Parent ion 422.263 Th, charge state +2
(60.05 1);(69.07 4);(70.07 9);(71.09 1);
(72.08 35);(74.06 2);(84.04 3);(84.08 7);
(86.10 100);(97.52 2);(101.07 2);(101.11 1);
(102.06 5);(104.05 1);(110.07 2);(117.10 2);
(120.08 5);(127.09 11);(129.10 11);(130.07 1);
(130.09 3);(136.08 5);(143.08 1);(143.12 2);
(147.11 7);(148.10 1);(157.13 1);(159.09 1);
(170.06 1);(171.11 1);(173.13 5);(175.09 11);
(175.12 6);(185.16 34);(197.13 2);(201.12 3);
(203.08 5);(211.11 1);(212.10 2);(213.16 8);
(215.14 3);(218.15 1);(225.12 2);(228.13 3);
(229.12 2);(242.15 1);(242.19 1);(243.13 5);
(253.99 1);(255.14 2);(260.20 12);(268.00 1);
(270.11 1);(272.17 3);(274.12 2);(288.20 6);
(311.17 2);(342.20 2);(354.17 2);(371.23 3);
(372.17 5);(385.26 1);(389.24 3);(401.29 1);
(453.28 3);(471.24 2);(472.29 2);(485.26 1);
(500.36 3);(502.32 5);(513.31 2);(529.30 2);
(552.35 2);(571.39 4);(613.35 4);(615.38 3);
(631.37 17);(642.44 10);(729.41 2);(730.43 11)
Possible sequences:
1. LVEELIK, 0.25
2. LVEEILK, 0.25
3. LVEELLK, 0.25
4. IVEEILK, 0.25
Leucine and isoleucine cannot be told apart here.
Measured neutral mass: 842.511 Da
What each peak is, assuming the first: imm L/I = 86.10, imm V = 72.08, a2 = 185.16, y5 = 631.37, y2 = 260.20, y6 = 730.43, y1-H2O = 129.10, b2 = 213.16, imm K-NH3 = 84.08, y1 = 147.11, imm E = 102.06, int(EL) = 243.13, int(EEL) = 372.17, y4 = 502.32, y5-H2O = 613.35, imm E-H2O = 84.04, int(EL-CO) = 215.14, int(VE-CO) = 201.12, y1-NH3 = 130.09, int(VE) = 229.12, b3 = 342.20, b4 = 471.24, int(EEL-H2O) = 354.17, int(EL-H2O) = 225.12, int(VE-H2O) = 211.11, imm K = 101.11
Further peaks fit a co-eluting peptide: KLPNVAEQLPR (3+, m/z 422.25): y1 = 175.12, b2 = 242.19, y2 = 272.17, y3 = 385.26, b4 = 453.28, y4 = 513.31, b5 = 552.35

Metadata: The sample was taken from Arabidopsis thaliana. Experimental condition: material: seedlings; time: 8 days growth, 6 h biotin labelling; medium: liquid medium; extract: streptavidin-purified biotinylated proteins, on-bead trypsin digest. The protein sample was treated with trypsin for digestion. The instrument used was Q Exactive Plus.